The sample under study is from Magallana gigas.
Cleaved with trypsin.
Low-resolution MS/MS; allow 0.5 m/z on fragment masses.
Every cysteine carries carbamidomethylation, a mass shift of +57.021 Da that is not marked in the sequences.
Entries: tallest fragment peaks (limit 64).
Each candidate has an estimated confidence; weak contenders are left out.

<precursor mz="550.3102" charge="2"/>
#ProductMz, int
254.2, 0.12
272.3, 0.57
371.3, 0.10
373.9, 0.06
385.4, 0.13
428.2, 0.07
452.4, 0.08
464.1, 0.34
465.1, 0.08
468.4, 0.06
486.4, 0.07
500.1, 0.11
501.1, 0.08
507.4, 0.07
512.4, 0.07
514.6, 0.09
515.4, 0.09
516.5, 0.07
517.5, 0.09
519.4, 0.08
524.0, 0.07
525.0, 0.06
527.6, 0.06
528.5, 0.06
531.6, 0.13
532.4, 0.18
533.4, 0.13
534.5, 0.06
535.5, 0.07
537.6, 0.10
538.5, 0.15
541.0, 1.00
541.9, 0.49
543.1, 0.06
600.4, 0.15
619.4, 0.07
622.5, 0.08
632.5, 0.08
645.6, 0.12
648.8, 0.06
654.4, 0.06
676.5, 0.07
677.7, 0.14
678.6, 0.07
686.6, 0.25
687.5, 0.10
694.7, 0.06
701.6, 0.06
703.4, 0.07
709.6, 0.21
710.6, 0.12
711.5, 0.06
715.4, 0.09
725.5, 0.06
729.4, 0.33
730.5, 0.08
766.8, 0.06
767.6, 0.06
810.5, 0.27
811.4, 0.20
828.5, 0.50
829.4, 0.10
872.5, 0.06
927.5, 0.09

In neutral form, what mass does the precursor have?
Evaluating 2 × (m/z − 1.00728) gives 1098.606 Da.

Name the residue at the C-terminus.
Arginine [R].

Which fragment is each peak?
254.2 -> b3-H2O or y2-H2O | 272.3 -> y2 or b3 | 371.3 -> b4 | 385.4 -> y3 | 464.1 -> y8(2+) | 468.4 -> y4-H2O | 486.4 -> y4 | 541.0 -> prec-H2O(2+) | 600.4 -> y5 | 715.4 -> b7 | 729.4 -> y6 | 730.5 -> y6 M+1 | 810.5 -> b8-H2O or y7-H2O | 828.5 -> y7 | 829.4 -> y7 M+1 | 927.5 -> y8

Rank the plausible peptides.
{"ATVVENTIPR": "99%"}

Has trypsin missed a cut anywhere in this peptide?
No, none.